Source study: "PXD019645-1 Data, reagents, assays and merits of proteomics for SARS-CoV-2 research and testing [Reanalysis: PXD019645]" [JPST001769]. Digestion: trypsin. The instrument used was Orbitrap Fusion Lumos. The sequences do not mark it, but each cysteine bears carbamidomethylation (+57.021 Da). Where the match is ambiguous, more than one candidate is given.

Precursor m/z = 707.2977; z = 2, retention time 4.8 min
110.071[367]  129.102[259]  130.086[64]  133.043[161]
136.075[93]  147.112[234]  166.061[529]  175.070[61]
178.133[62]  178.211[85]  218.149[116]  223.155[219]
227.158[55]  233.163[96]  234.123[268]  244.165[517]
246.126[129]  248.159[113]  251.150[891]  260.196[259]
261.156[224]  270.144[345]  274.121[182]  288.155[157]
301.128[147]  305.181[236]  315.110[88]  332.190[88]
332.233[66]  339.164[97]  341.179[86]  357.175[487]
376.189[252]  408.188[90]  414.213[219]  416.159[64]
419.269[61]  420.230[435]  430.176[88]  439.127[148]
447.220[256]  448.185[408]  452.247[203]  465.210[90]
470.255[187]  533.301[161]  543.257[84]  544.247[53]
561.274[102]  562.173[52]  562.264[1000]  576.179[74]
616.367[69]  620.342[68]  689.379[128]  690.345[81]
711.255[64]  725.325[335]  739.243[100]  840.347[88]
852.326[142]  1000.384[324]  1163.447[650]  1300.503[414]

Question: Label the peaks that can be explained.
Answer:
| m/z | ion |
|---|---|
| 147.112 | y1 +K |
| 248.159 | y2 +T |
| 408.188 | y3 +C |
| 465.210 | y4 +G |
| 562.264 | y5 +P |
| 725.325 | y6 +Y |
| 840.347 | y7 +D |
| 1000.384 | y8 +C |
| 1163.447 | y9 +Y |
| 1300.503 | y10 +H |
| 251.150 | b2 +IH |
| 414.213 | b3 +Y |
| 852.326 | b6 +CDY |
| 129.102 | y1-H2O |
| 130.086 | y1-NH3 |
| 448.185 | y4-NH3 |
| 544.247 | y5-H2O |
| 223.155 | a2 |
| 301.128 | HY internal |
| 315.110 | PGC internal |
| 416.159 | PGCT internal |
| 439.127 | YCD internal |
| 110.071 | immonium H |
| 133.043 | immonium C(cam) |
| 136.075 | immonium Y |

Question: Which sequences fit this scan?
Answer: IHYCDYPGCTK (secure, 99%)

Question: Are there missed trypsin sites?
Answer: None present.

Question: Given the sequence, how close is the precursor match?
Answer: We calculate m/z 707.2999, so the error is -3.2 ppm.